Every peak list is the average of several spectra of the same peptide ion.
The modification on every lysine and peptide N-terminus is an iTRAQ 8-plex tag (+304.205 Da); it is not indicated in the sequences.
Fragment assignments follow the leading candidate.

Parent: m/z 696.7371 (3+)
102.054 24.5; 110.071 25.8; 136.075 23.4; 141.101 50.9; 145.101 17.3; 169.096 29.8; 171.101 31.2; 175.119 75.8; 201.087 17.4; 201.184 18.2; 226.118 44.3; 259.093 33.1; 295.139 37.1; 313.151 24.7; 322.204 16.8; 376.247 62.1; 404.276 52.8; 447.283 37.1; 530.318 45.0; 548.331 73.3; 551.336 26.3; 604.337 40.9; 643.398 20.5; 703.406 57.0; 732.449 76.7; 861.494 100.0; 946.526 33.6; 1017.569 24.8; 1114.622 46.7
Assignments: 175.12 y1, 604.34 y6, 703.41 y7, 946.53 y10, 1017.57 y11, 1114.62 y12, 376.25 b1, 447.28 b2, 548.33 b3, 732.45 b5, 861.49 b6, 530.32 b3-H2O, 643.40 b4-H2O, 141.10 internal PA-CO, 169.10 internal PA, 201.09 internal AE, 226.12 internal PAG, 313.15 internal PAGS, 102.05 Imm-E
What it could be:
  AATLAELPAGSVVGTASLR, probability 0.99
Formula: C84[13C]7H158N25[15N]O29
Calculated monoisotopic mass: 2087.1893 Da
Share of listed intensity explained: 76%
Cleavages seen: 11 of 18

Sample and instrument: Sample species: Arabidopsis thaliana. Fragmentation technique: HCD.